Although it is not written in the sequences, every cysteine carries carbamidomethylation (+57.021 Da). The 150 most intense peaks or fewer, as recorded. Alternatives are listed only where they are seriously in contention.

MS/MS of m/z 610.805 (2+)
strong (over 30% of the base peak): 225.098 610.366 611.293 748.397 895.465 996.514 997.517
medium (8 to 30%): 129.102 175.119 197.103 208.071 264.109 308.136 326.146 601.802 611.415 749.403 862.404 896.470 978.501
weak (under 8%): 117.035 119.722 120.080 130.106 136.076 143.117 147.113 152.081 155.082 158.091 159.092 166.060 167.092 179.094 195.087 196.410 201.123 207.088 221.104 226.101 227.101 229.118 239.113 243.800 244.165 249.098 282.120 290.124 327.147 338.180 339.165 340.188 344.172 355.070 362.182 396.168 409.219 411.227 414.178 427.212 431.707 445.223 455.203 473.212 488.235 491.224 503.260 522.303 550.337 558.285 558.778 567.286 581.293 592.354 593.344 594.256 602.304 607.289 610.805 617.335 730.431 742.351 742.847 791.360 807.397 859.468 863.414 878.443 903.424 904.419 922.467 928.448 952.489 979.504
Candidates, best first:
1) SHTFPELAYR - 0.99
Modifications: none
Chemical formula: C56H81N15O16
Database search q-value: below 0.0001
Protein match: Phenylalanine--tRNA ligase beta subunit (FARSB, Q9NSD9)
Precursor neutral mass: 1219.595 Da
Fragment annotation: b2 at 225.098; y8 at 996.514; y6 at 748.397; y7 at 895.465; y8 iso1 at 997.517; b3 at 326.146; y1 at 175.119; y7 iso1 at 896.470; y6 iso1 at 749.403; b3-H2O at 308.136; y8-H2O at 978.501; p-H2O^2 at 601.802; a2 at 197.103; y8-H2O iso1 at 979.504; p-H2O^2 iso1 at 602.304; y9-H2O^2 at 558.285; y4 at 522.303; p^2 at 610.805; b4-H2O at 455.203; b2 iso1 at 226.101; internal HT at 239.113; b4 at 473.212; b3 iso1 at 327.147; b2-H2O at 207.088; y9-NH3^2 at 558.778; internal PEL at 340.188; y9^2 at 567.286; internal PE at 227.101; imm(Y) at 136.076; y3 at 409.219; y7-NH3 at 878.443; y2 at 338.180; internal HT-H2O at 221.104; imm(F) at 120.080; internal PELA at 411.227; y1-NH3 at 158.091

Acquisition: The sample under study is from Homo sapiens. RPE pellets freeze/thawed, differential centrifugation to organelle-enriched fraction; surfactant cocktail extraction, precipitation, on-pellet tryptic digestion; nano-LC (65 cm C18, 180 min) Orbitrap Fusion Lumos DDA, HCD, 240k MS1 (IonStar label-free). Digestion enzyme: trypsin. The peptides were measured on Orbitrap Fusion Lumos.